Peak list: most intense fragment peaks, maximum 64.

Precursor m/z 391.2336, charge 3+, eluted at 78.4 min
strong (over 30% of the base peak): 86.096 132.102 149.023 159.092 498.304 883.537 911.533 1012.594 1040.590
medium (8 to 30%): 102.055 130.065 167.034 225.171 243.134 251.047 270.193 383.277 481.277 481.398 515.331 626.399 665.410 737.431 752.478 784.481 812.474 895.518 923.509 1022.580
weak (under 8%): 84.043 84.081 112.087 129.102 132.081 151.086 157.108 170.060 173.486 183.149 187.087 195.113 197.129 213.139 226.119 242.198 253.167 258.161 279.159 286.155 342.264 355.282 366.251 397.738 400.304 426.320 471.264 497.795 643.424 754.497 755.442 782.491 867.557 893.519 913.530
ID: RLLDKWVEL (confidence 0.99)
Modifications: none; Monoisotopic mass: 1170.6761 Da; Error: +2.5 ppm; Explained intensity: 48%; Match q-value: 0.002; Protein match: Mitogen-activated protein kinase-binding protein 1 (MAPKBP1, O60336); Precursor neutral mass: 1170.679 Da; Stretches of unproven order: R1-L2, V7-E8
Identified fragments:
y1 132.102
b2 270.193
b3 383.277
b4 498.304
b5 626.399
b6 812.474
b8 1040.590
y2-H2O 243.134
b2-NH3 253.167
b3-NH3 366.251
b4-NH3 481.277
b6-H2O^2 397.738
b8-H2O 1022.580
a2 242.198
a3 355.282
a6 784.481
a8 1012.594
int(WV-CO) 258.161
int(WV) 286.155
immonium E-H2O 84.043
immonium K-NH3 84.081
immonium L/I 86.096
immonium E 102.055
immonium R-NH3 112.087
immonium W 159.092

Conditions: The biological material was derived from Homo sapiens. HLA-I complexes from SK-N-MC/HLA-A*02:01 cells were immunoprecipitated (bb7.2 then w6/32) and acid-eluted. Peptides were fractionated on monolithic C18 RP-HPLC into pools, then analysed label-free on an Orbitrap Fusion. Recorded for this sample: run type: fraction series; strain: SK-N-MC expressing HLA-A*02:01; material: cells; health: Ewing sarcoma; treatment: untreated; extract: HLA class I peptides (bb7.2 immunoprecipitation); fraction: 10. Protease digestion: not performed. Run on Orbitrap Fusion.